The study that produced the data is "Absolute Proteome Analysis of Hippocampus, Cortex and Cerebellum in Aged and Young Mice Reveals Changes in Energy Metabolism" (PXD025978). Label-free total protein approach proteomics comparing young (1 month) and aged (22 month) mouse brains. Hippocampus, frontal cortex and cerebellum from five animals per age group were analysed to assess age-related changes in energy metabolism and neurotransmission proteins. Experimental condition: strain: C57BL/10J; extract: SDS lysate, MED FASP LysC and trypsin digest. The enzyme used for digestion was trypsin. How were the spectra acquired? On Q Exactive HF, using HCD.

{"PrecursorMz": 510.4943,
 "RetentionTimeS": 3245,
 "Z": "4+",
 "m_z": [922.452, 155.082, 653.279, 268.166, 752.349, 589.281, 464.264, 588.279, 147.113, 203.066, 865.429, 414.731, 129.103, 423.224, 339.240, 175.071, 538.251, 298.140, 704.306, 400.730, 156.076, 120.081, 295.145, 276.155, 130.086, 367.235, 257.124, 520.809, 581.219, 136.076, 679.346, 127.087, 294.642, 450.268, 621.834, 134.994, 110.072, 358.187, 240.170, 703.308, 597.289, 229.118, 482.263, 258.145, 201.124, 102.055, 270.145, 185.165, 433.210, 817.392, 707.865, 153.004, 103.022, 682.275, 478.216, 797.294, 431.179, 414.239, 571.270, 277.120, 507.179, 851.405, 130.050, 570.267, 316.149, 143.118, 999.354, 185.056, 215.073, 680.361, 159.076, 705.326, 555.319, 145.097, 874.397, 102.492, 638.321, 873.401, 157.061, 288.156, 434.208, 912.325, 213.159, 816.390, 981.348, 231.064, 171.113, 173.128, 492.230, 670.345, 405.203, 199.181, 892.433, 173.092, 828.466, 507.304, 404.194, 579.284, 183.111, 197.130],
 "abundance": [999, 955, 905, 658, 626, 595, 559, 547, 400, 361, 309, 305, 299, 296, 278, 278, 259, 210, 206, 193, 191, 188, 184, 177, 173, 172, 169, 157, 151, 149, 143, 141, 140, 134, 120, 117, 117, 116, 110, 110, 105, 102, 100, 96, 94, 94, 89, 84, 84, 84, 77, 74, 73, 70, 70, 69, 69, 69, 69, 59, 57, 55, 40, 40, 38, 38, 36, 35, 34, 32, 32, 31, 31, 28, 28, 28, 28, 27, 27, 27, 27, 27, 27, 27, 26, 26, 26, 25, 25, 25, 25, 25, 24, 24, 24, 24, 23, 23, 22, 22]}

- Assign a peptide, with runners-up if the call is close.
  - RREAVCIVLSDDTCSDEK (0.99)

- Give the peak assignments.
  Imm-E 102.06 | y1-H2O 129.10 | y1-NH3 130.09 | y1 147.11 | y2-H2O 258.15 | y2 276.16 | b6++ 358.19 | b7++ 414.73 | b8++ 464.26 | y4 478.22 | b9++ 520.81 | b10-H2O++ 555.32 | y5 581.22 | b11++ 621.83 | b12-H2O++ 670.35 | b12++ 679.35 | y6 682.28 | y7 797.29 | b15-NH3++ 816.39 | b16-H2O++ 873.40 | y8 912.33 | y9-H2O 981.35 | y9 999.35